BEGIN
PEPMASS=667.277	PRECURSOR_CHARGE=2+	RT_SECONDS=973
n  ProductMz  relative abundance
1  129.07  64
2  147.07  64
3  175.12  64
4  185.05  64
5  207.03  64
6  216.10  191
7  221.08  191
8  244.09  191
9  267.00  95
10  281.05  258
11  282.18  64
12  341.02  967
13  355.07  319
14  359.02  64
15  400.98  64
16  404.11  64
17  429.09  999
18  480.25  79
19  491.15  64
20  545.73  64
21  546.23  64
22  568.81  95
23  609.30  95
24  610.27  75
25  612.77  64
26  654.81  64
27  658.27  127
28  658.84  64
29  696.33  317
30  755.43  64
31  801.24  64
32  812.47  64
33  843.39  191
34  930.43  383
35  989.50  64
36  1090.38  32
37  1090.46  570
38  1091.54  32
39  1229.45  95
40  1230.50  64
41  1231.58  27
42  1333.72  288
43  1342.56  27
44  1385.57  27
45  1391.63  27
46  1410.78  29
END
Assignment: NEC[+57.0215]SFSEFGTR, probability 0.99
Modified residues: carbamidomethylation on C3
Chemical formula: C55H80N16O21S
Calculated mass: 1332.5405 Da
Backbone bonds with an ion: 8 of 10
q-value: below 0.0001
Residues the ladder does not order: F8-T10
Labelled peaks:
  175.12 y1
  216.10 a2
  244.09 b2
  480.25 y4
  491.15 b4
  545.73 y9^2
  609.30 y5
  610.27 y10^2
  658.27 parent-H2O^2
  696.33 y6
  843.39 y7
  930.43 y8
  1090.46 y9

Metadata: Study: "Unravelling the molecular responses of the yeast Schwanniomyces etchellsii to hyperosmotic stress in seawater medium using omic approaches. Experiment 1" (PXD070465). Recorded for this sample: organism: Schwanniomyces etchellsii; strain: CECT 11406; material: yeast cells. The protease used was trypsin. The mass spectrometer used for acquisition was TripleTOF 6600+.